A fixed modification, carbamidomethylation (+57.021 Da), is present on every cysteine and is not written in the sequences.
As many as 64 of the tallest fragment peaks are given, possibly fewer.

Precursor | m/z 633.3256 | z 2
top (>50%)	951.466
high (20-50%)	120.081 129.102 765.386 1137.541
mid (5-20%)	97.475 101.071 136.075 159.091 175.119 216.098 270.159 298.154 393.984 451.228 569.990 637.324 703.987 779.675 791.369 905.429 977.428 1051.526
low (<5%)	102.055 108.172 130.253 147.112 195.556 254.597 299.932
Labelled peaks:
175.12 y1+ +R
451.23 y3+ +FE
637.32 y5+ +SV
765.39 y6+ +Q
951.47 y7+ +W
1137.54 y8+ +W
298.15 b2-NH3+
216.10 internal QS
101.07 imm. Q
102.06 imm. E
120.08 imm. F
159.09 imm. W
Candidates, best first:
1. KWWQSVFER - 0.99
Chemical formula: C61H84N16O14
Calculated mass: 1264.6353 Da
Share of listed intensity explained: 61%
From protein: PiggyBac transposable element-derived protein domain-containing protein (GSPATT00016627001, A0DFJ7)
Protein positions: 626-634
Species: Paramecium tetraurelia
Observed mass: 1264.637 Da

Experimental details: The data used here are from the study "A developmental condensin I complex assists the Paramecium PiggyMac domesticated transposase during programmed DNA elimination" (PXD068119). The material is from Paramecium tetraurelia. Cleavage enzyme: trypsin. Measurements were performed with timsTOF Pro 2 as the instrument.